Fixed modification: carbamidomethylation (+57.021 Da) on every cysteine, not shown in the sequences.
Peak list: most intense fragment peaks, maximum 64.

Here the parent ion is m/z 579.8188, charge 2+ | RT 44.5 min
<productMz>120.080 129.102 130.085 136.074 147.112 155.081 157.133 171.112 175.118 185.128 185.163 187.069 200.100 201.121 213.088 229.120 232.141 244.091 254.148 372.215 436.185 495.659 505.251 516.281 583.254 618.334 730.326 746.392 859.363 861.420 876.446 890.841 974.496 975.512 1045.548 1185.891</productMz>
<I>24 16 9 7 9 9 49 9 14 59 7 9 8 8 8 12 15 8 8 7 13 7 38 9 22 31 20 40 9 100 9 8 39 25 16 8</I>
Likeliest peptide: LAIDQLCLGR
Match confidence: 0.99
Formula: C49H87N15O15S; Monoisotopic mass: 1157.6227 Da; Error: +0.3 ppm; Bond coverage: 8 of 9; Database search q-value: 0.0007; Source protein: Cytoplasmic tRNA 2-thiolation protein 2 (tut-2, Q19906); Protein positions: 211-220; Species: Caenorhabditis elegans
Fragment matches: 157.133: a2, 171.112: internal LG, 175.118: y1, 185.128: b2, 232.141: y2, 244.091: internal DQ, 505.251: y4, 618.334: y5, 746.392: y6, 861.420: y7, 974.496: y8, 1045.548: y9

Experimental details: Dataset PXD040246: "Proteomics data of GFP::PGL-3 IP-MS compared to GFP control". Biological source: Caenorhabditis elegans. Recorded for this sample: material: embryos; treatment: heat stress (26 °C); extract: GFP-Trap immunoprecipitation. Protease for the digest: trypsin. Precursors were fragmented using HCD; instrument: Orbitrap Exploris 480.